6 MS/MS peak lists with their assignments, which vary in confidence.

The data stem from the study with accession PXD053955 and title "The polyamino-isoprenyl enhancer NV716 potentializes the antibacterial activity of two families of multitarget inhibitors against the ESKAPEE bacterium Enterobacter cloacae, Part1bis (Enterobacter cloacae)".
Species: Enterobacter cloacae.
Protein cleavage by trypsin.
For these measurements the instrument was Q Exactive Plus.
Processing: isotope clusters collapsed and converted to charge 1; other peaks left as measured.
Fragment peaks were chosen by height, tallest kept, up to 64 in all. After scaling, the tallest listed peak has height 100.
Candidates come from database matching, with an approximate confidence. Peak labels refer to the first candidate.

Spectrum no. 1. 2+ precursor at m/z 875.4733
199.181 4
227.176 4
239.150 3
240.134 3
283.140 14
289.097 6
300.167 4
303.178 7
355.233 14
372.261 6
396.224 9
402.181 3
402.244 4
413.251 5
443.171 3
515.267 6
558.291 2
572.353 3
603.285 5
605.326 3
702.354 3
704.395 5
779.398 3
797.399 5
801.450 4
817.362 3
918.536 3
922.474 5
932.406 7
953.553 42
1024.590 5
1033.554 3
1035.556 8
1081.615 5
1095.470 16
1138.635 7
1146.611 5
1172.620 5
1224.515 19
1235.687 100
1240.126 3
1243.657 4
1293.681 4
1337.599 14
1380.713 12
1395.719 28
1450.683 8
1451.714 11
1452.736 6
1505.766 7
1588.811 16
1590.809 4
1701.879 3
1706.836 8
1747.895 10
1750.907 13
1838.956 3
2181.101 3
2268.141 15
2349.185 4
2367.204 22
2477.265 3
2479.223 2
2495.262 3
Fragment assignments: 402.244 = y4, 572.353 = y6 +AV, 953.553 = y10, 1024.590 = y11 +A, 1081.615 = y12 +G, 1138.635 = y13 +G, 1235.687 = y14 +P, 1395.719 = y15 +C[Carbamidomethyl], 227.176 = b2 +LL, 355.233 = b3 +Q, 515.267 = b4 +C[Carbamidomethyl], 797.399 = b8, 199.181 = a2, 240.134 = int. APA, 283.140 = int. PAN, 289.097 = int. QC[Carbamidomethyl], 402.181 = int. LQC[Carbamidomethyl], 443.171 = int. QC[Carbamidomethyl]PG
Leading candidate: LLQC[Carbamidomethyl]PGGAPANVAVGVAR - 0.98
Stretches of unproven order: P9-V12, A13-V14, G15-R18

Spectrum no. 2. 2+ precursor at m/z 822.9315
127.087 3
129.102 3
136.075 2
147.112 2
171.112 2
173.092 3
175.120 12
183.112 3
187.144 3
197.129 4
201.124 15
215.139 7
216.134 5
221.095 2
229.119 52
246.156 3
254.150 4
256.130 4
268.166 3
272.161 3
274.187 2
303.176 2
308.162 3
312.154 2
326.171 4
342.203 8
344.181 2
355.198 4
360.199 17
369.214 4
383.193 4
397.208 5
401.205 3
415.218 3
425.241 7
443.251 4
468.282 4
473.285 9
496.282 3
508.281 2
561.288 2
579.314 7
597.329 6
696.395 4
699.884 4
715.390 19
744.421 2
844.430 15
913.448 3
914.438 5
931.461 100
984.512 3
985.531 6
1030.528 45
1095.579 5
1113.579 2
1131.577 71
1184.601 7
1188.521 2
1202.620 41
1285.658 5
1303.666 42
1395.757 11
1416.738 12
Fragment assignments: 175.120 = y1 +R, 303.176 = y2 +Q, 360.199 = y3 +G, 473.285 = y4 +L, 715.390 = y6 +NQ, 844.430 = y7 +E, 931.461 = y8 +S, 1030.528 = y9 +V, 1131.577 = y10 +T, 1202.620 = y11 +A, 1303.666 = y12 +T, 1416.738 = y13 +L, 229.119 = b2 +VE, 342.203 = b3 +L, 443.251 = b4 +T, 1285.658 = b12, 913.448 = y8-H2O, 914.438 = y8-NH3, 1113.579 = y10-H2O, 1184.601 = y11-H2O, 425.241 = b4-H2O, 496.282 = b5-H2O, 597.329 = b6-H2O, 696.395 = b7-H2O, 201.124 = a2, 171.112 = int. LG, 173.092 = int. TA, 187.144 = int. LT-CO, 197.129 = int. LT-H2O, 215.139 = int. LT, 254.150 = int. ATV-H2O, 272.161 = int. ATV, 326.171 = int. ELT-H2O, 344.181 = int. ELT, 415.218 = int. ELTA
Leading candidate: VELTATVSENQLGQR - 0.99
Stretches of unproven order: V1-E2, N10-Q11

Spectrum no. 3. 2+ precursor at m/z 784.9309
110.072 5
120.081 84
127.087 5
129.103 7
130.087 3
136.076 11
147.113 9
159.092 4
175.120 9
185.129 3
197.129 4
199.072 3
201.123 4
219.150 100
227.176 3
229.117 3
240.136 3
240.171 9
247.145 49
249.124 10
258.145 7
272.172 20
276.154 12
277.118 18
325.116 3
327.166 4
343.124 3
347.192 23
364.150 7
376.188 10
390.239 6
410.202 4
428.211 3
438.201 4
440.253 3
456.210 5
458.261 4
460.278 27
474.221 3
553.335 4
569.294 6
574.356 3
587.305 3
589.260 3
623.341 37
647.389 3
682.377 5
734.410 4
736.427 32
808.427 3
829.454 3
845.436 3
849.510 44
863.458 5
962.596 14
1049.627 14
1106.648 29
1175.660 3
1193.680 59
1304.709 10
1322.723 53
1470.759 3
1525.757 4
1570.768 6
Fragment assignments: 147.113 = y1 +K, 276.154 = y2 +E, 347.192 = y3 +A, 460.278 = y4 +L, 623.341 = y5 +Y, 736.427 = y6 +L, 849.510 = y7 +L, 962.596 = y8 +I, 1049.627 = y9 +S, 1106.648 = y10 +G, 1193.680 = y11 +S, 1322.723 = y12 +E, 247.145 = b2 +VF, 376.188 = b3 +E, 129.103 = y1-H2O, 130.087 = y1-NH3, 258.145 = y2-H2O, 1175.660 = y11-H2O, 1304.709 = y12-H2O, 589.260 = b6-H2O, 219.150 = a2, 185.129 = int. LA, 201.123 = int. SI, 227.176 = int. IL, 249.124 = int. FE-CO, 277.118 = int. FE, 364.150 = int. FES, 390.239 = int. LLY, 120.081 = F immonium, 136.076 = Y immonium
Leading candidate: VFESGSILLYLAEK - 0.99
Stretches of unproven order: V1-F2

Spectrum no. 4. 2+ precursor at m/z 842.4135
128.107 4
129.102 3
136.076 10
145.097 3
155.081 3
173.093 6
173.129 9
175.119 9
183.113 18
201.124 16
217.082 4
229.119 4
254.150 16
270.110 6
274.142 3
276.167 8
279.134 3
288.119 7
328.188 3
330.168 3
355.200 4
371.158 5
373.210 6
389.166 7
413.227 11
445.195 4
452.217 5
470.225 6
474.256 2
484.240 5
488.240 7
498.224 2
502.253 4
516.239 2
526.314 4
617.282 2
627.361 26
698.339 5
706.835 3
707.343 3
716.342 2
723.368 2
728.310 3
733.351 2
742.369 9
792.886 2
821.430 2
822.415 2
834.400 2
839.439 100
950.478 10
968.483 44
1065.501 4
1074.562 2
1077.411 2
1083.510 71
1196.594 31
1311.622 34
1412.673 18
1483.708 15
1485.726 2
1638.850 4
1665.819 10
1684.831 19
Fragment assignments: 175.119 = y1 +R, 488.240 = y4 +PTD, 1483.708 = y12, 742.369 = y12^2, 201.124 = b2 +IS, 1083.510 = b9, 1196.594 = b10 +L, 733.351 = y12-H2O^2, 183.113 = b2-H2O, 1065.501 = b9-H2O, 173.129 = a2
Leading candidate: ISTDNMQHRLPTDR - 0.75

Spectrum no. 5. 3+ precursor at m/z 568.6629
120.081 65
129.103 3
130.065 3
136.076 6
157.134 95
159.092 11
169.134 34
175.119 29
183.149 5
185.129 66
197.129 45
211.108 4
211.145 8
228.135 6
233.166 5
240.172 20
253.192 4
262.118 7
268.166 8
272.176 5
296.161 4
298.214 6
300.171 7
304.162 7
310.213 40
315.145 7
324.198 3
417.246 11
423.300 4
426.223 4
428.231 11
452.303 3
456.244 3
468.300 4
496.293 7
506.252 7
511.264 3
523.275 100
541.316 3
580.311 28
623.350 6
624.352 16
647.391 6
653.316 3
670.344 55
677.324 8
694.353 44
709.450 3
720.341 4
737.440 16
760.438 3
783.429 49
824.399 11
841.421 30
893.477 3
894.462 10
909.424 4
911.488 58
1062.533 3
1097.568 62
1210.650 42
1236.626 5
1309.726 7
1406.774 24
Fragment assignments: 175.119 = y1 +R, 426.223 = y3 +NH, 523.275 = y4 +P, 670.344 = y5 +F, 783.429 = y6 +L, 911.488 = y7 +Q, 456.244 = y7^2, 1097.568 = y8 +W, 1210.650 = y9 +L, 1309.726 = y10 +V, 1406.774 = y11 +P, 760.438 = y12^2 +L, 185.129 = b2 +AI, 298.214 = b3 +L, 506.252 = y4-NH3, 653.316 = y5-NH3, 894.462 = y7-NH3, 157.134 = a2, 169.134 = int. PV-CO, 183.149 = int. LP-CO, 197.129 = int. PV, 211.145 = int. LP, 272.176 = int. LW-CO, 300.171 = int. LW, 310.213 = int. LPV, 315.145 = int. WQ, 423.300 = int. ILPV, 428.231 = int. LWQ, 496.293 = int. PVLW, 541.316 = int. LWQL, 624.352 = int. PVLWQ, 737.440 = int. PVLWQL, 120.081 = F immonium, 159.092 = W immonium
Leading candidate: AILPVLWQLFPNHR - 0.99
Stretches of unproven order: A1-I2, N12-H13

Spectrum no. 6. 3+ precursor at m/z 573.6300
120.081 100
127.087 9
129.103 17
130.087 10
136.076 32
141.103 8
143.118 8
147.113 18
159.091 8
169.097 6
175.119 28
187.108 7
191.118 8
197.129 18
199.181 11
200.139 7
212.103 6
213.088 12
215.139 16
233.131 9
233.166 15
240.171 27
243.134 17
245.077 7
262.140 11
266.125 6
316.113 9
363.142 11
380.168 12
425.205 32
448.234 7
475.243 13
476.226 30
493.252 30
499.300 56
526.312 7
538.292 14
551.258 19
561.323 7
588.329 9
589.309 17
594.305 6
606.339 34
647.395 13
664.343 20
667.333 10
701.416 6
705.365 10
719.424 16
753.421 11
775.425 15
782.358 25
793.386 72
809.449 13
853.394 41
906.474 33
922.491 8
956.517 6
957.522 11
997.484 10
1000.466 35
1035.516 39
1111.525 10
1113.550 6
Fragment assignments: 147.113 = y1 +K, 262.140 = y2 +D, 425.205 = y3 +Y, 538.292 = y4 +I, 667.333 = y5 +E, 782.358 = y6 +D, 853.394 = y7 +A, 1000.466 = y8 +F, 1113.550 = y9 +I, 266.125 = b2 +QH, 380.168 = b3 +N, 493.252 = b4 +L, 606.339 = b5 +I, 719.424 = b6 +I, 129.103 = y1-H2O, 130.087 = y1-NH3, 363.142 = b3-NH3, 475.243 = b4-H2O, 476.226 = b4-NH3, 588.329 = b5-H2O, 589.309 = b5-NH3, 701.416 = b6-H2O, 215.139 = int. EI-CO, 243.134 = int. EI, 245.077 = int. DE, 316.113 = int. ADE, 120.081 = F immonium, 136.076 = Y immonium
Leading candidate: QHNLIIFADEIYDK - 0.99
Stretches of unproven order: Q1-H2